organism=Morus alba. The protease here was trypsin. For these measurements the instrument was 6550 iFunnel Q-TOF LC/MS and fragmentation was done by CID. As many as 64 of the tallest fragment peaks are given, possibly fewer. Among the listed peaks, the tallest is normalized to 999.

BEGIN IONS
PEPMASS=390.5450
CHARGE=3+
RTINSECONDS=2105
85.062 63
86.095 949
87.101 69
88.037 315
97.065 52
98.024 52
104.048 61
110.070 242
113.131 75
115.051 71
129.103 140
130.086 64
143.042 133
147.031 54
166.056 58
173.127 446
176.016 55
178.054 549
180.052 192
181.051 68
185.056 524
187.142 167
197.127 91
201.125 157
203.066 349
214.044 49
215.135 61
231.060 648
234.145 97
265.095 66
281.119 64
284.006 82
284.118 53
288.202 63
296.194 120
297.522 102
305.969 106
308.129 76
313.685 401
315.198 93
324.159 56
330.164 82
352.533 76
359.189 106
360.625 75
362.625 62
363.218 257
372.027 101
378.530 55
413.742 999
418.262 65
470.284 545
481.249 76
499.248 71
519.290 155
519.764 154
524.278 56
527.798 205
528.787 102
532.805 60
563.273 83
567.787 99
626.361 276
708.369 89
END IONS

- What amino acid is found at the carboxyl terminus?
  K (lysine).

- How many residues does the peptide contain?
  Peptide length = 11 residues.

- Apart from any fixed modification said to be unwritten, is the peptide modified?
  No, nothing to report.

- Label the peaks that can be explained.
  - y2, 234.145
- y4, 418.262
- y6, 626.361
- y6^2+, 313.685
- y7^2+, 363.218
- y8^2+, 413.742
- y9^2+, 470.284
- y10^2+, 527.798
- b2, 231.060
- y1-18, 129.103
- y1-17, 130.086
- y4-17^2+, 201.125
- a2, 203.066
- internal DIT, 330.164
- imm. L/I, 86.095
- imm. H, 110.070

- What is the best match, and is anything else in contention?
    DDITVHAALSK - 99%

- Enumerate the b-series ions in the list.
  b2.

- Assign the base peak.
  At m/z 413.742 the ion is y8^2+, which denotes the last 8 residues (TVHAALSK), charge 2+.

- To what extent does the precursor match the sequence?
  Referenced to the computed m/z of 390.5435, the error is +3.7 ppm.

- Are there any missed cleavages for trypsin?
  It has none.